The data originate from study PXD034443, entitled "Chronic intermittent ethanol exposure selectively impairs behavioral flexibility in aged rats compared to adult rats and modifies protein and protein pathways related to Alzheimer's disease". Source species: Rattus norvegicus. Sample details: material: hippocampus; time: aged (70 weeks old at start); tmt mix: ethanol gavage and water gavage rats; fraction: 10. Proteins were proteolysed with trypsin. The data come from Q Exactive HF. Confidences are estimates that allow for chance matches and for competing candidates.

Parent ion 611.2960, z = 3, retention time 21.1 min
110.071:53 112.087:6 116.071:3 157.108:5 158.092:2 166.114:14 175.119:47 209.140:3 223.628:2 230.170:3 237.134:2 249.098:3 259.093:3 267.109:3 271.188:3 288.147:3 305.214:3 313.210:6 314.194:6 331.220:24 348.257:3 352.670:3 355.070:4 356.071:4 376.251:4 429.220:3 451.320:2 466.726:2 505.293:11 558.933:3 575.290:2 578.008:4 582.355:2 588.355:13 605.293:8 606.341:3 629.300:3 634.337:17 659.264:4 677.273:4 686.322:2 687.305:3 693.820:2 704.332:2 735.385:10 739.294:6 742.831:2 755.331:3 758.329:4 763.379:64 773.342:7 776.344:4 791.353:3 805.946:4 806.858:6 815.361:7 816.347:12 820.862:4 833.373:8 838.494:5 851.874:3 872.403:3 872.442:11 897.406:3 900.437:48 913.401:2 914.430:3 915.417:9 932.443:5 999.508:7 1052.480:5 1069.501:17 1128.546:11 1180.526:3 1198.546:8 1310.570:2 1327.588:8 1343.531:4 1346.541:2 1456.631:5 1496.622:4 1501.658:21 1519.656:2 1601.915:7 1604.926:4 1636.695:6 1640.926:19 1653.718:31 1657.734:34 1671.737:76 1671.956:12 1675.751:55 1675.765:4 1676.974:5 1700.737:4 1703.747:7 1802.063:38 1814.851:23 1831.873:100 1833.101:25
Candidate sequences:
1. (tmtpro)-AEEEHVEEEDRR, probability 0.99
PTMs: a TMTpro tag on the N-terminus
Elemental formula: C68[13C]7H119N21[15N]2O30
Calculated mass: 1830.8669 Da
Precursor mass error: -0.4 ppm
Precursor neutral mass: 1830.866 Da
Order taken from the database: none
Ions assigned: 1831.873 -> precursor | 763.379 -> b4 | 110.071 -> immonium H | 900.437 -> b5 | 175.119 -> y1 | 331.220 -> y2 | 1501.658 -> b10 | 634.337 -> b3 | 1069.501 -> y8 | 166.114 -> y2 2+ | 816.347 -> y6-NH3 | 1128.546 -> b7 | 872.442 -> a5 | 505.293 -> b2 | 735.385 -> a4 | 915.417 -> y7-NH3 | 1327.588 -> y10 | 605.293 -> precursor-H2O 3+ | 833.373 -> y6 | 1198.546 -> y9 | 999.508 -> b6 | 815.361 -> y6-H2O | 313.210 -> y2-H2O | 112.087 -> immonium R-NH3 | 314.194 -> y2-NH3 | 1456.631 -> y11 | 932.443 -> y7 | 1052.480 -> y8-NH3 | 157.108 -> y1-H2O | 376.251 -> b1 | 687.305 -> y5-NH3 | 629.300 -> b8 2+ | 209.140 -> internal HV-CO | 288.147 -> y4 2+ | 259.093 -> internal EE | 914.430 -> y7-H2O | 1180.526 -> y9-H2O | 606.341 -> a3 | 352.670 -> y5 2+ | 305.214 -> whole tag | 267.109 -> internal EH | 348.257 -> a1 | 249.098 -> internal EH-H2O | 429.220 -> y3-NH3 | 466.726 -> y7 2+ | 686.322 -> y5-H2O | 237.134 -> internal HV | 223.628 -> y3 2+ | 1310.570 -> y10-NH3 | 158.092 -> y1-NH3 | 704.332 -> y5 | 693.820 -> b9 2+ | 575.290 -> y4